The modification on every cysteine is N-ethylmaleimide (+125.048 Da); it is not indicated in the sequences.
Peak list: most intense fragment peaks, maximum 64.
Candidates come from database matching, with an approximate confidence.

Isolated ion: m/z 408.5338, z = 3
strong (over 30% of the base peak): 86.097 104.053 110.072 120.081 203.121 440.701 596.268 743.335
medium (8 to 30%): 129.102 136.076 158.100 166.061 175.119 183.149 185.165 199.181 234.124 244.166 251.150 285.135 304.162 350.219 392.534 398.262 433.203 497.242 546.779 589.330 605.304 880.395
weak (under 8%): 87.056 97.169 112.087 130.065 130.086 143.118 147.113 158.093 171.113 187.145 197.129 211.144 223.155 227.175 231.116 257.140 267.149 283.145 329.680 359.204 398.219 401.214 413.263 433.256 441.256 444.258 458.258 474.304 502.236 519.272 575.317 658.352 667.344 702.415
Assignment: MVIHFYEER
Match confidence: 99%
Mods: none
Formula: C56H82N14O15S
Calculated mass: 1222.5805 Da
Precursor mass error: -0.7 ppm
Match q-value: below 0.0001
Protein: Heterochromatin protein 1 (Su(var)205, P05205)
Residues: 189-197
Taxon: Drosophila melanogaster
Order not shown by the fragments: none
Annotation: immonium L/I (86.097), immonium M (104.053), immonium H (110.072), immonium R-NH3 (112.087), immonium F (120.081), immonium Y (136.076), y1-NH3 (158.093), y1 (175.119), a2 (203.121), int(IH-CO) (223.155), b2 (231.116), int(IH) (251.150), int(HF-CO) (257.140), int(HF) (285.135), y2 (304.162), int(VIH) (350.219), int(IHF) (398.219), y3 (433.203), y6++ (440.701), y7++ (497.242), y8++ (546.779), y4 (596.268), y5 (743.335), y6 (880.395)

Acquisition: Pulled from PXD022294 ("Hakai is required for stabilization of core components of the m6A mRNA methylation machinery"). The material is from Drosophila melanogaster. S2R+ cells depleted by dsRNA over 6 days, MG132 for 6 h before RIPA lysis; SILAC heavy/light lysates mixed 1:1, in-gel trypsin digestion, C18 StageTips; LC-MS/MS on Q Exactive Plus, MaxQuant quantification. Conditions of this sample: strain: S2R+; material: cells; genotype: control knockdown (lacZ dsRNA). Protease: trypsin. Instrument used: Q Exactive Plus. Fragmentation used: HCD.